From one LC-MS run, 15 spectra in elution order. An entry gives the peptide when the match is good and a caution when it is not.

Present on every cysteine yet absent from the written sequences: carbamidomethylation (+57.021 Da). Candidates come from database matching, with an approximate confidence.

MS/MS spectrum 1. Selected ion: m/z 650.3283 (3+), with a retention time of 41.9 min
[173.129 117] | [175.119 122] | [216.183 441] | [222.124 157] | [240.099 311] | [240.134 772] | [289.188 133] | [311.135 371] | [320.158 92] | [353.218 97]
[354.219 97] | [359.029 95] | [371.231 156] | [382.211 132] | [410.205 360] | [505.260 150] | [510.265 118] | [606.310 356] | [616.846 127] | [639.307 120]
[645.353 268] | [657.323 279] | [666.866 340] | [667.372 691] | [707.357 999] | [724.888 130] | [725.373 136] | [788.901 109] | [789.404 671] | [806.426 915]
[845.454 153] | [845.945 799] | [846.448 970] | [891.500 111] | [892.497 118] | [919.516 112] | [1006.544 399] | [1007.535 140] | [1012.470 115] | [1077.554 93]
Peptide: QQAVTESQASLVTTSEAAK
Confidence: 90%
Modifications: none | Bond coverage: 8 of 18 | Protein: Glucosyltransferase-SI (gtfC, P13470)
Peaks accounted for:
- b2-NH3, 240.099
- y3, 289.188
- b3-NH3, 311.135
- internal ASLV, 371.231
- b4-NH3, 410.205
- y5, 505.260
- b5-H2O, 510.265
- y6, 606.310
- b6-H2O, 639.307
- b6, 657.323
- y7, 707.357
- y8-NH3, 789.404
- y8, 806.426
- y9, 919.516
- y10, 1006.544
- b10-H2O, 1012.470

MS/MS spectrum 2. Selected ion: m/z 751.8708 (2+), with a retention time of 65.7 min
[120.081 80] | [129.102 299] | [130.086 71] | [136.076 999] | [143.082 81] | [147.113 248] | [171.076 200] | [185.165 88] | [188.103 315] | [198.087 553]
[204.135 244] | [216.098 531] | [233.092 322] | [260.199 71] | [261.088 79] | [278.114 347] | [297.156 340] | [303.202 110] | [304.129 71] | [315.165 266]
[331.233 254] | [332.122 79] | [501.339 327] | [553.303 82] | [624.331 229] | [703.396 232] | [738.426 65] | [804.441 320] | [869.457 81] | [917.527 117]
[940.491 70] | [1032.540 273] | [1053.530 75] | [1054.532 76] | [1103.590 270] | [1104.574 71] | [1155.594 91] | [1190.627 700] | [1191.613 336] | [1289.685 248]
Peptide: YNATNAMIASYVGK
Confidence: 99%
Modifications: none | Bond coverage: 7 of 13 | Protein: UDP-N-acetylmuramoyl-tripeptide--D-alanyl-D-alanine ligase (murF, A0AAX1JZE8)
Peaks accounted for:
- y1-H2O, 129.102
- y1-NH3, 130.086
- immonium Y, 136.076
- y1, 147.113
- y2, 204.135
- b2-NH3, 261.088
- b2, 278.114
- y3, 303.202
- b3-NH3, 332.122
- y5, 553.303
- y6, 624.331
- y10, 1053.530
- y10 isotope, 1054.532

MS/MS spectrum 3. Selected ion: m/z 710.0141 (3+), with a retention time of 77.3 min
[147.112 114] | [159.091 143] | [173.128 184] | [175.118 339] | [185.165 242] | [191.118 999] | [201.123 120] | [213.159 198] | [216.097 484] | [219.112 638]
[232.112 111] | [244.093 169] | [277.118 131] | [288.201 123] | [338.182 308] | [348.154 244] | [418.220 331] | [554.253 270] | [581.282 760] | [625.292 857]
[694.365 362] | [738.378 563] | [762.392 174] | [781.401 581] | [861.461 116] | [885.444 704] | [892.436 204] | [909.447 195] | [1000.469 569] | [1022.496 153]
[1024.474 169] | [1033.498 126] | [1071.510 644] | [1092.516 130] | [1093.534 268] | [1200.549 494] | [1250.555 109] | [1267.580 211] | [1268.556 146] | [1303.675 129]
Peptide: FKNICVVGDADQSIYGWR
Confidence: 99%
Modifications: only the fixed ones | Bond coverage: 10 of 17 | Protein: ATP-dependent DNA helicase (pcrA, A0AAX1K3J8)
Peaks accounted for:
- immonium W, 159.091
- y1, 175.118
- internal GDA, 244.093
- y3, 418.220
- y4, 581.282
- y11-H2O^2, 625.292
- y5, 694.365
- b6, 762.392
- y6, 781.401
- b7, 861.461
- y7-NH3, 892.436
- y7, 909.447
- y8, 1024.474
- b9, 1033.498
- y11-NH3, 1250.555
- y11, 1267.580

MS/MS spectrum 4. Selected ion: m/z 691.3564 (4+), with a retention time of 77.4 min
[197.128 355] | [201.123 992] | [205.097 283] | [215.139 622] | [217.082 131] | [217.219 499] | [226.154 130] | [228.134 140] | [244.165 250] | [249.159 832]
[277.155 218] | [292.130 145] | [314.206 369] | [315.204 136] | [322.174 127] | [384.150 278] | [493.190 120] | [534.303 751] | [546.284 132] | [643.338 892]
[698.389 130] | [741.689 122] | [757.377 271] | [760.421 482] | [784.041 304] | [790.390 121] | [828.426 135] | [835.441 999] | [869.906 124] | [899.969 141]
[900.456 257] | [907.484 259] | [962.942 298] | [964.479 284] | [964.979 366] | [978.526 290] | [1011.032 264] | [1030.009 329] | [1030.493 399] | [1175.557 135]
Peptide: SLIVGAYMEEPKFDDNRVPLNGAAR
Confidence: 90%
Modifications: none | Bond coverage: 8 of 24 | Protein: Dextranase (dexA, Q54443)
Peaks accounted for:
- internal VP, 197.128
- b2, 201.123
- internal PK, 226.154
- internal LN, 228.134
- internal GAY, 292.130
- b3, 314.206
- y10^2, 534.303
- y17^3, 643.338
- y7, 698.389
- y21^3, 784.041
- b8, 835.441
- y16^2, 899.969
- b9, 964.479
- y18^2, 1030.009
- y21^2, 1175.557

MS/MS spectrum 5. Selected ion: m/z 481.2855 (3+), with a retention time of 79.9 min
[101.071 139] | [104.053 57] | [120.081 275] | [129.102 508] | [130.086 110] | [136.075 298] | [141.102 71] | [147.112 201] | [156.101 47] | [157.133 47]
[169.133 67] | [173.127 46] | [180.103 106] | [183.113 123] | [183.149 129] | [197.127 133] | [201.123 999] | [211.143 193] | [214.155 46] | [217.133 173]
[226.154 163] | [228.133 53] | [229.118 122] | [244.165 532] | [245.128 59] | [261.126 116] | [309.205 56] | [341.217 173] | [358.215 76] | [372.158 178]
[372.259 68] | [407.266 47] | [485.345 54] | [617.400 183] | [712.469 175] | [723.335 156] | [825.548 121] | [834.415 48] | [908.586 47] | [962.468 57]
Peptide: DLQLM(ox)INLLKPK
Confidence: 99%
Modifications: oxidation on M5 | Bond coverage: 7 of 11 | Protein: Ribonuclease J (rnj, A0AAX1K353)
Peaks accounted for:
- immonium Q, 101.071
- immonium M, 104.053
- y1-H2O, 129.102
- y1-NH3, 130.086
- y1, 147.112
- a2, 201.123
- y2-H2O, 226.154
- b2, 229.118
- y2, 244.165
- internal INL, 341.217
- y3, 372.259
- y4, 485.345
- y6, 712.469
- y7, 825.548
- y8-CH4SO, 908.586

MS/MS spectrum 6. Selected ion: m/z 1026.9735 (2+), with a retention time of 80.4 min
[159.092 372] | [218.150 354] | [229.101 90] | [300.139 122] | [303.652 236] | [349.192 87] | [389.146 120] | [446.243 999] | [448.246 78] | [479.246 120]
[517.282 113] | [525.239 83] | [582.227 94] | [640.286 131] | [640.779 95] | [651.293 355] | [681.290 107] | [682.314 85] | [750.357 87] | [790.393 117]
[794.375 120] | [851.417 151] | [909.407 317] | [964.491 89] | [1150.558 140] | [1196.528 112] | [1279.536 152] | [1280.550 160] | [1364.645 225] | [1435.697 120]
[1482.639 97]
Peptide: SDWTQADVDALTVGDSSTGK
Confidence: 90%
Modifications: none | Bond coverage: 9 of 19 | Protein: MFS transporter (IGS65_006205, A0AAX1K0G0)
Peaks accounted for:
- immonium W, 159.092
- b3, 389.146
- y5, 479.246
- y7, 651.293
- y8, 750.357
- y9, 851.417
- y10, 964.491
- y12, 1150.558
- y14, 1364.645
- y15, 1435.697

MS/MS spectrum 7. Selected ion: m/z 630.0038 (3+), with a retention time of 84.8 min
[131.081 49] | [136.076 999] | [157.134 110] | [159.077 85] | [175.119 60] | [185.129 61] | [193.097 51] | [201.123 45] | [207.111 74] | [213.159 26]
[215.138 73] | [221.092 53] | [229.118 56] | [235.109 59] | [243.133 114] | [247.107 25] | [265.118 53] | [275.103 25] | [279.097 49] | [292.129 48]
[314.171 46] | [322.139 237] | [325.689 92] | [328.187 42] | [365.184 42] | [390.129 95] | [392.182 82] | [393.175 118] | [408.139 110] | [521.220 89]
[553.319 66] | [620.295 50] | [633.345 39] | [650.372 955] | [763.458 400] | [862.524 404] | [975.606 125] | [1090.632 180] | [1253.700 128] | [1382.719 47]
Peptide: TGYAIEYDIVLPHQLR
Confidence: 99%
Modifications: none | Bond coverage: 11 of 15 | Protein: tRNA uridine 5-carboxymethylaminomethyl modification enzyme MnmG (mnmG, Q8DRS6)
Peaks accounted for:
- a2, 131.081
- immonium Y, 136.076
- internal AI-CO, 157.134
- b2, 159.077
- y1, 175.119
- internal AI, 185.129
- internal GY-CO, 193.097
- internal DI-CO, 201.123
- internal YA-CO, 207.111
- internal IV, 213.159
- internal IE-CO, 215.138
- internal GY, 221.092
- internal DI, 229.118
- internal YA, 235.109
- internal IE, 243.133
- internal YD, 279.097
- internal GYA, 292.129
- internal AIE, 314.171
- b3, 322.139
- y5^2, 325.689
- internal DIV, 328.187
- a4, 365.184
- internal EYD-H2O, 390.129
- internal YDI, 392.182
- b4, 393.175
- internal EYD, 408.139
- internal IEYD, 521.220
- y4, 553.319
- y5-NH3, 633.345
- y5, 650.372
- y6, 763.458
- y7, 862.524
- y8, 975.606
- y9, 1090.632
- y10, 1253.700

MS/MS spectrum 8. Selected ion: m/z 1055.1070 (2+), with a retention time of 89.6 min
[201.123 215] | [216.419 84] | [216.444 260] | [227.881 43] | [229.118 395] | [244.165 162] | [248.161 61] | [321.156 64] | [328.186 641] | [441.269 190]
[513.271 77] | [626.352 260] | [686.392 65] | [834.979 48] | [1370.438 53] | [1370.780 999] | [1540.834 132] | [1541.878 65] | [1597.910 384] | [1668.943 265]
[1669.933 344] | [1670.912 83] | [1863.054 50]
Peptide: DIVIAGGIPATSRPVLMGITK
Confidence: 90%
Modifications: none | Bond coverage: 7 of 20 | Protein: DNA-directed RNA polymerase subunit beta' (rpoC, Q8DS47)
Peaks accounted for:
- a2, 201.123
- b2, 229.118
- y2, 248.161
- b3, 328.186
- b4, 441.269
- b7, 626.352
- y17^2, 834.979
- y13, 1370.780
- y16, 1597.910
- y17, 1668.943
- y17 isotope, 1669.933

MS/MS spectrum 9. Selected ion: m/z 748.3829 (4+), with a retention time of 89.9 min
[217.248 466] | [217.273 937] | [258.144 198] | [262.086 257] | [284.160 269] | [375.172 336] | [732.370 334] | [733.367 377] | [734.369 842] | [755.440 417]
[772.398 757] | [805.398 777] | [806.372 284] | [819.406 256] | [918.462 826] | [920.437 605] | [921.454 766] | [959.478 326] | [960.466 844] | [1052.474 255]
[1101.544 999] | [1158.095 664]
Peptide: STLM(ox)NIIGLLDRPSSGTYHLSQQSVEK
Confidence: 60%
Peaks accounted for:
- y2-H2O, 258.144
- b3-H2O, 284.160
- y21^3, 772.398
- y7, 805.398
- b18-H2O^2, 959.478
- y20^2, 1101.544
- y21^2, 1158.095

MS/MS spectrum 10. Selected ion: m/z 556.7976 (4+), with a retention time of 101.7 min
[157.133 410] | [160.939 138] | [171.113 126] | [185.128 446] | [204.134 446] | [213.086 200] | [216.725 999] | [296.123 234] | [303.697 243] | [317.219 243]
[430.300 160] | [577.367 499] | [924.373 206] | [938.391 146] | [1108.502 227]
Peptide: IAVSGEMHGPELPDTIFLLGK
Confidence: 90%
Modifications: none | Bond coverage: 6 of 20 | Protein: Glutamate--tRNA ligase (gltX, Q8DVX9)
Peaks accounted for:
- a2, 157.133
- internal AV, 171.113
- b2, 185.128
- y2, 204.134
- internal PD, 213.086
- y3, 317.219
- y4, 430.300
- y5, 577.367
- b11, 1108.502

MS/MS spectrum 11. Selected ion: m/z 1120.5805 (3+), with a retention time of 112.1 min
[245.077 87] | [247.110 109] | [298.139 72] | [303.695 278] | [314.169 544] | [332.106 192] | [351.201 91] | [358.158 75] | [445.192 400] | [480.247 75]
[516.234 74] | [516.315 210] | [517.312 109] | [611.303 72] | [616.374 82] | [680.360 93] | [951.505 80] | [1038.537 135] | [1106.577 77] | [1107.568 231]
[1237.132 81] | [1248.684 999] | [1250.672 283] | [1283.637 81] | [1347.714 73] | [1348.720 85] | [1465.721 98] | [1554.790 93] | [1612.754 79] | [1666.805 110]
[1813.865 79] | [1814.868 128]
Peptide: LSDEIAFLQEHLSQGKDTVPLSGTLSLEFGK
Confidence: 90%
Modifications: none | Bond coverage: 8 of 30 | Protein: Aminoacyltransferase (IGS65_004440, A0AAX1K6G2)
Peaks accounted for:
- internal DE, 245.077
- b3-H2O, 298.139
- internal EIA, 314.169
- internal SDE, 332.106
- y3, 351.201
- internal DEI, 358.158
- b4, 445.192
- y4, 480.247
- b6-H2O, 611.303
- y6, 680.360
- y9, 951.505
- y10, 1038.537
- y12, 1248.684
- b11, 1283.637
- b13-H2O, 1465.721

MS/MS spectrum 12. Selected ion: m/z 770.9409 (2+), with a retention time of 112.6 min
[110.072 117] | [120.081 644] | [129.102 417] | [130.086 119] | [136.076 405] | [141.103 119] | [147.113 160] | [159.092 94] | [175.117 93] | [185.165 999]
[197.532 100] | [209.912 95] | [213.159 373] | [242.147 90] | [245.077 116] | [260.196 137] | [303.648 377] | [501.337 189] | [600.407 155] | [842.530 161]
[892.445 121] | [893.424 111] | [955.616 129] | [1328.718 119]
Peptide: LVEDEIEIVLQIK
Confidence: 90%
Modifications: none | Bond coverage: 7 of 12 | Protein: Leucine--tRNA ligase (leuS, Q8DS85)
Peaks accounted for:
- y1-H2O, 129.102
- y1-NH3, 130.086
- y1, 147.113
- a2, 185.165
- b2, 213.159
- internal ED, 245.077
- y2, 260.196
- y4, 501.337
- y5, 600.407
- y7, 842.530
- y8, 955.616
- y11, 1328.718

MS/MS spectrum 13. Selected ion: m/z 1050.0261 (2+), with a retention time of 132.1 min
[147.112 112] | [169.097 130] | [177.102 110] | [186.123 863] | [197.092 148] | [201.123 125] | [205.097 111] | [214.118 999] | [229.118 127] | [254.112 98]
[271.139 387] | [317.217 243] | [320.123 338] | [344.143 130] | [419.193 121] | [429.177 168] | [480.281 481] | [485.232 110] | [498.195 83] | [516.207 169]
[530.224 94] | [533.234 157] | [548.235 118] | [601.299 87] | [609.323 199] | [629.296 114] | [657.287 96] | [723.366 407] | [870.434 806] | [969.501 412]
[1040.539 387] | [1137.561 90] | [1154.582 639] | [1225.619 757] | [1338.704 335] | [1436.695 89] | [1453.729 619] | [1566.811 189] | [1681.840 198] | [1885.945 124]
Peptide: NVGFDIDLANAVFNEYGIK
Confidence: 99%
Modifications: none | Bond coverage: 16 of 18 | Protein: Amino acid ABC transporter substrate-binding protein (IGS65_002410, A0AAX1K3R8)
Peaks accounted for:
- y1, 147.112
- internal GF-CO, 177.102
- a2, 186.123
- b2-NH3, 197.092
- internal DI-CO, 201.123
- internal GF, 205.097
- b2, 214.118
- internal DI, 229.118
- b3-NH3, 254.112
- b3, 271.139
- y3, 317.217
- internal GFD, 320.123
- internal DID, 344.143
- internal VGFD, 419.193
- y4, 480.281
- b5-NH3, 516.207
- b5, 533.234
- y5, 609.323
- b6-NH3, 629.296
- y6, 723.366
- y7, 870.434
- y8, 969.501
- y9, 1040.539
- y10-NH3, 1137.561
- y10, 1154.582
- y11, 1225.619
- y12, 1338.704
- y13-NH3, 1436.695
- y13, 1453.729
- y14, 1566.811
- y15, 1681.840
- y17, 1885.945

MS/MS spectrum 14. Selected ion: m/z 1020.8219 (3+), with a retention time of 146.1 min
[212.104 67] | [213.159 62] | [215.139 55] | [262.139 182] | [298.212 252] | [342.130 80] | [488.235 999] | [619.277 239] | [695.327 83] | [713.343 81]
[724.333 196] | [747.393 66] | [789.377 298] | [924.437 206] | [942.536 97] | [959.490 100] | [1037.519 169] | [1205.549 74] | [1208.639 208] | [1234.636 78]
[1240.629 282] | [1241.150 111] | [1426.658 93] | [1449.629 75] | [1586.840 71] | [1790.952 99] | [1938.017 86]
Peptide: QAVDAIDPNILLYGEGWDMGIGLMPEDK
Confidence: 90%
Modifications: none | Bond coverage: 9 of 27 | Protein: pullulanase (pulA, A0AAX1K2T8)
Peaks accounted for:
- internal PN, 212.104
- y2, 262.139
- internal PED, 342.130
- y4, 488.235
- y5, 619.277
- b7-H2O, 695.327
- b7, 713.343
- y7, 789.377
- b9, 924.437
- y9, 959.490
- b10, 1037.519
- y11, 1205.549
Probable second peptide in the scan: AIIVADPGM(ox)LQFGFVDTVLAQLSLRDEK, 3+, precursor 1021.54. Ions: b3 298.212, y6 747.393, y16 1790.952, y17 1938.017

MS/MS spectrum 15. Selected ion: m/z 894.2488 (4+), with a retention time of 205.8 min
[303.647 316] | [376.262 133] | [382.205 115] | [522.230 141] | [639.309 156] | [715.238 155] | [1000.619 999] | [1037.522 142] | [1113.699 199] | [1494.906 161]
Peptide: ENPQAVIDAVAETELITTAIGPNILPFIAQLIAK
Confidence: 60%
Peaks accounted for:
- internal IGPN, 382.205
- b5-H2O, 522.230
- b6, 639.309
- y9, 1000.619
- b10, 1037.522
- y10, 1113.699
- y14, 1494.906

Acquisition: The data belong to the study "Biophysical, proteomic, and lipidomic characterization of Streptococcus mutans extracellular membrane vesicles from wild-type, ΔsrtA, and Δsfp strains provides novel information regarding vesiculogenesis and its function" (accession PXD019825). Source species: Streptococcus mutans serotype C. Sample details: material: cytoplasmic membrane; medium: Terleckyj defined medium; genotype: srtA deletion. The proteins had been digested by trypsin. Data were collected on Q Exactive HF.